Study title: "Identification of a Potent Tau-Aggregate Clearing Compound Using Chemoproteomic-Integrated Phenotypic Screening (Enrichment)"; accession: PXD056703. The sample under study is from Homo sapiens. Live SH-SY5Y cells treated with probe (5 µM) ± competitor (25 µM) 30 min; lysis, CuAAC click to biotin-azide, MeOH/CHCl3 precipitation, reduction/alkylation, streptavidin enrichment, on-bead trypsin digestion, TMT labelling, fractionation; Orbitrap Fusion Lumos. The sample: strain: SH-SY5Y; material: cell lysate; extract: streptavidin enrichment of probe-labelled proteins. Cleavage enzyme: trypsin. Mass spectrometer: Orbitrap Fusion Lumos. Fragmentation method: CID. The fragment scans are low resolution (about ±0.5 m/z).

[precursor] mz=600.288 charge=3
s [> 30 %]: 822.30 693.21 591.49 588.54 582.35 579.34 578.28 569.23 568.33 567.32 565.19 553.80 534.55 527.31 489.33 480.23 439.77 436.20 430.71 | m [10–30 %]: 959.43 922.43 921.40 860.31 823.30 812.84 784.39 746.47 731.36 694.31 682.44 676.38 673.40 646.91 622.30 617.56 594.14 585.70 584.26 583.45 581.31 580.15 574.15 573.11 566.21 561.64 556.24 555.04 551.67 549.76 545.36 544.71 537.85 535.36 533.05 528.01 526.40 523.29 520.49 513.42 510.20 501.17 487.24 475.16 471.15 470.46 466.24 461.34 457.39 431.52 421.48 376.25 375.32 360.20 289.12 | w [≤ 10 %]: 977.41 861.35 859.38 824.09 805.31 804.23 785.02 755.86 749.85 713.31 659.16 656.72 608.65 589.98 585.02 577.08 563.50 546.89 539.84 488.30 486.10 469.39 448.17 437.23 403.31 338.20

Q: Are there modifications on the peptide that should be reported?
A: Yes; a TMT 6/10/11-plex tag on K2 and oxidation on M5.

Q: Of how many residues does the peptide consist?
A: 12 residues in total.

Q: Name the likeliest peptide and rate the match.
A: EK(+229.16)DEM(+15.99)VEQEFNR
Chance of being right: 99%
Alternative assignments: nothing close

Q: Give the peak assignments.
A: y2 = 289.12 | y3 = 436.20 | y3 M+1 = 437.23 | b5++ = 439.77 | y7++ = 461.34 | b6-H2O++ = 480.23 | b2 = 487.24 | b6++ = 489.33 | y8++ = 534.55 | b7++ = 553.80 | y4 = 565.19 | y4 M+1 = 566.21 | y10++ = 656.72 | b9++ = 682.44 | y5 = 693.21 | y5 M+1 = 694.31 | b4-H2O = 713.31 | b4 = 731.36 | b10++ = 755.86 | b11++ = 812.84 | y6 = 822.30 | y6 M+1 = 823.30 | b5-H2O = 860.31 | y7 = 921.40 | y7 M+1 = 922.43 | b6 = 977.41